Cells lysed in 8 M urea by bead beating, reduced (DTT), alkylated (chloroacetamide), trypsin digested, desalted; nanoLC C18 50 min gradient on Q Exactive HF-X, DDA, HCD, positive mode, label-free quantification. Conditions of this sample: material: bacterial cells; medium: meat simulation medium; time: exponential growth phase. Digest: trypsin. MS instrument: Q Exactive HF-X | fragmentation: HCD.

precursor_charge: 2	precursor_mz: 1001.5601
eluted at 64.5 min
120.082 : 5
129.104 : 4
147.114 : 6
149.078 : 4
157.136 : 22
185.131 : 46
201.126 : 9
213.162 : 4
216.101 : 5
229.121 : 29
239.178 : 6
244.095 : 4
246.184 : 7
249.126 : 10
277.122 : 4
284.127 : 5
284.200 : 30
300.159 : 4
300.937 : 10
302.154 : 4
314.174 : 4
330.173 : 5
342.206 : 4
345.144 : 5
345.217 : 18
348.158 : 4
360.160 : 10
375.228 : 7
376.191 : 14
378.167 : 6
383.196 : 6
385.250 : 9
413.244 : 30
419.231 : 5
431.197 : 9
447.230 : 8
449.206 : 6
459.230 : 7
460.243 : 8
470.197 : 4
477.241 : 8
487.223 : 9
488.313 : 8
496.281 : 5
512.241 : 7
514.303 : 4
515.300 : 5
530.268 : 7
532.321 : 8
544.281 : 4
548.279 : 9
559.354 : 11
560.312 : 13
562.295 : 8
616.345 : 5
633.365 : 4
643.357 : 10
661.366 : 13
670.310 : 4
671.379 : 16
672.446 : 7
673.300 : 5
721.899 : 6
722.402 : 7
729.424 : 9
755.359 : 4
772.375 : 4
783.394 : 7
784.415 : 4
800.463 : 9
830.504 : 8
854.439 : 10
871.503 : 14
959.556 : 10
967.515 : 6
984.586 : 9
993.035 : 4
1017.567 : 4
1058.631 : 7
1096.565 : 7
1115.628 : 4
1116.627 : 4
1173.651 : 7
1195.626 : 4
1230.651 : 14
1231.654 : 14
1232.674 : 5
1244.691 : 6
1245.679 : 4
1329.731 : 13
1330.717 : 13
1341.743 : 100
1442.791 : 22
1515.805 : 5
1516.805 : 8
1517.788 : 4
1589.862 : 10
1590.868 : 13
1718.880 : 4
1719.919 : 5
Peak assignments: 147.11 -> y1, 246.18 -> y2, 375.23 -> y3, 488.31 -> y4, 559.35 -> y5, 830.50 -> y8, 959.56 -> y9, 1058.63 -> y10, 1173.65 -> y11, 1244.69 -> y12, 1341.74 -> y13, 671.38 -> y13++, 1442.79 -> y14, 721.90 -> y14++, 1589.86 -> y15, 185.13 -> b2, 284.20 -> b3, 413.24 -> b4, 560.31 -> b5, 661.37 -> b6, 129.10 -> y1-H2O, 643.36 -> b6-H2O, 157.14 -> a2, 385.25 -> a4, 532.32 -> a5, 633.37 -> a6, 993.04 -> precursor-NH3++, 201.13 -> internal VE-CO, 213.16 -> internal IV, 229.12 -> internal VE, 249.13 -> internal FT, 277.12 -> internal EF, 284.13 -> internal PAD, 314.17 -> internal ALE, 342.21 -> internal IVE, 376.19 -> internal VEF, 383.20 -> internal PADV, 477.24 -> internal VEFT, 512.24 -> internal PADVE, 120.08 -> Imm-F, 722.40 -> y14++ iso1, 1590.87 -> y15 iso1
Interpretation: AIVEFTPADVESALALEVK [99%]
Molecular formula: C91H148N20O30 | Theoretical neutral mass: 2001.0670 Da | Precursor mass error: +19.3 ppm | Cleavages seen: 15 of 18 | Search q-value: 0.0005 | Species: Leuconostoc gasicomitatum | Cleavage: one end was not made by the enzyme | Residues the ladder does not order: A1-I2, S12-L14